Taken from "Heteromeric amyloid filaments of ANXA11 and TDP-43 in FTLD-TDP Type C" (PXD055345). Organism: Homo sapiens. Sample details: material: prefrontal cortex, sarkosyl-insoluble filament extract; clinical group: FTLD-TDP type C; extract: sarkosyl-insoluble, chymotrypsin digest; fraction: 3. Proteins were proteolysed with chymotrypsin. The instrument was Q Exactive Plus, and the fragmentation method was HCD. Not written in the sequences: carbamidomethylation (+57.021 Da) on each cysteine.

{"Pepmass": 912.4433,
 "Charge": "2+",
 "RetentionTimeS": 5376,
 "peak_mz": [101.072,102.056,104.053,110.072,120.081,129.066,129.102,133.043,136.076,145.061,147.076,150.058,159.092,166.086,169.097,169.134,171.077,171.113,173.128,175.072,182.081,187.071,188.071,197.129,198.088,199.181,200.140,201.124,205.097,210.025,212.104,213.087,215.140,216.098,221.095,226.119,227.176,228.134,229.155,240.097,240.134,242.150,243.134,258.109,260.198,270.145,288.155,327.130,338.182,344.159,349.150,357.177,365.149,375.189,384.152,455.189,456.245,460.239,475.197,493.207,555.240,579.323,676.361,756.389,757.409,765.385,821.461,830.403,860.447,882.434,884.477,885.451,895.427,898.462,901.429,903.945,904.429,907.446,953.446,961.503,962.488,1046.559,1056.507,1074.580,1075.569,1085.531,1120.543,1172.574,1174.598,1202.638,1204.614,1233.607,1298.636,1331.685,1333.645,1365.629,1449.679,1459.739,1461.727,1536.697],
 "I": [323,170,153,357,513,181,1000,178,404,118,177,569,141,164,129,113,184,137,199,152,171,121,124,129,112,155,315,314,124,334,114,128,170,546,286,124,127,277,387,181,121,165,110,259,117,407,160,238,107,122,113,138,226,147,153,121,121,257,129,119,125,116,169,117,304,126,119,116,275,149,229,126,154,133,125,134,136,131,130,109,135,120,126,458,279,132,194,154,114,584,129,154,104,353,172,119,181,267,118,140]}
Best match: SSISSEIRTLQEQSGAM
Reliability: 0.99
Modified residues: none
Share of listed intensity explained: 31%
Backbone bonds with an ion: 12 of 16
Source protein: Vacuolar protein sorting-associated protein 52 homolog (VPS52, Q8N1B4)
Protein's organism: Homo sapiens
Specificity: one end was not made by the enzyme
Order not shown by the fragments: S5-I7, S14-G15
What each peak is:
150.06  y1+
221.10  y2+
365.15  y4+
493.21  y5+
1120.54  y10+
175.07  b2+
288.16  b3+
375.19  b4+
860.45  b8+
961.50  b9+
1074.58  b10+
1202.64  b11+
1331.69  b12+
1459.74  b13+
475.20  y5-H2O+
270.15  b3-H2O+
357.18  b4-H2O+
147.08  a2+
198.09  int SGA-H2O
216.10  int SGA
344.16  int QSGA
101.07  immonium Q
102.06  immonium E
104.05  immonium M